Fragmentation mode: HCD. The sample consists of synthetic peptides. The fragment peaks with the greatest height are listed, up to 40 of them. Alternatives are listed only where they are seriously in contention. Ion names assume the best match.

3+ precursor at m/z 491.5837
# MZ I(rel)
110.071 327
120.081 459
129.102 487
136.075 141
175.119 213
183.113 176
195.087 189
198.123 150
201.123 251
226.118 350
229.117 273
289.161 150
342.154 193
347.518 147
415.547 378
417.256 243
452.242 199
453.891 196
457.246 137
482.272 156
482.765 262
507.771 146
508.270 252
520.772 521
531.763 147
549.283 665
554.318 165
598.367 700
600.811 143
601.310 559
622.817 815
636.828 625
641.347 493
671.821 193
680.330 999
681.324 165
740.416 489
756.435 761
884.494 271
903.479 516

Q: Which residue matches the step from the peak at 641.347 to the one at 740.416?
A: The interval measures 99.069 and matches valine (V), residue mass 99.068.

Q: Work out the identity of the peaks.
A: 110.07 [Imm-H]; 120.08 [Imm-F]; 136.08 [Imm-Y]; 175.12 [y(1)]; 195.09 [internal-GH]; 201.12 [a(2)]; 229.12 [b(2)]; 289.16 [y(2)]; 342.15 [internal-FGH]; 415.55 [y(10)³⁺]; 417.26 [y(3)]; 452.24 [y(7)²⁺]; 453.89 [y(11)³⁺]; 520.77 [y(8)²⁺]; 549.28 [y(9)²⁺]; 554.32 [y(4)]; 622.82 [y(10)²⁺]; 641.35 [y(5)]; 671.82 [y(11)-NH3²⁺]; 680.33 [y(11)²⁺]; 740.42 [y(6)]; 903.48 [y(7)]

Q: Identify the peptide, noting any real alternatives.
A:
  LDFGHYVSHKNR: 0.99